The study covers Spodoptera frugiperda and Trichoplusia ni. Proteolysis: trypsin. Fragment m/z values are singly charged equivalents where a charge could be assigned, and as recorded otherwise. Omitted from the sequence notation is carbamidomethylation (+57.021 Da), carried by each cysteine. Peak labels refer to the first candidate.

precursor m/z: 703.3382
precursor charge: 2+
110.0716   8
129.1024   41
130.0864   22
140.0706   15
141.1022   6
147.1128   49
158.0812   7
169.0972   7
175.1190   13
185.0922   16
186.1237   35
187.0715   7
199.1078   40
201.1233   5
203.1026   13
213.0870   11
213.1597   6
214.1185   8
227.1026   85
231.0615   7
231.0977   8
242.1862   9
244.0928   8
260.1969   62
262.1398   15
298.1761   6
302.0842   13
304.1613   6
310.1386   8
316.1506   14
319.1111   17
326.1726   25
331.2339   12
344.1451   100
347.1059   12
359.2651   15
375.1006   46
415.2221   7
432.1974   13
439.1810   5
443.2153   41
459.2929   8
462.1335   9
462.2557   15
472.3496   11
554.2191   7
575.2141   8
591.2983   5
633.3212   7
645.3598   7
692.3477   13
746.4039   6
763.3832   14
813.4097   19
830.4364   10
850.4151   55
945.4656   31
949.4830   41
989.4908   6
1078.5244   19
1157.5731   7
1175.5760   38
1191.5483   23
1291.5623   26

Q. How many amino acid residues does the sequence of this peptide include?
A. 13 residues.

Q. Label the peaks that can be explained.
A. 850.42 -> y8, 147.11 -> y1, 129.10 -> y1-H2O, 949.48 -> y9, 1175.58 -> y11, 326.17 -> internal-PEV, 130.09 -> y1-NH3, 1078.52 -> y10, 262.14 -> y2, 462.26 -> y4, 316.15 -> internal-EVS, 763.38 -> y7, 692.35 -> y6, 203.10 -> a2, 213.09 -> b2-H2O, 310.14 -> b3-H2O, 231.10 -> b2, 1157.57 -> y11-H2O, 591.30 -> y5, 439.18 -> b4-H2O

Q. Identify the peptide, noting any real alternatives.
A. ETPEVSATESIDK
Assignment confidence: 0.99

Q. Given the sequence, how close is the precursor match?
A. Computed m/z 703.3383, giving -0.1 ppm error.

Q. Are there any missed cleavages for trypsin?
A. No missed cleavages.

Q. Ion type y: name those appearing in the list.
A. y1, y2, y4, y5, y6, y7, y8, y9, y10 and y11.

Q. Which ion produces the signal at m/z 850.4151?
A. m/z 850.4151 is assigned as y8, that is, the last 8 residues (SATESIDK), charge 1+.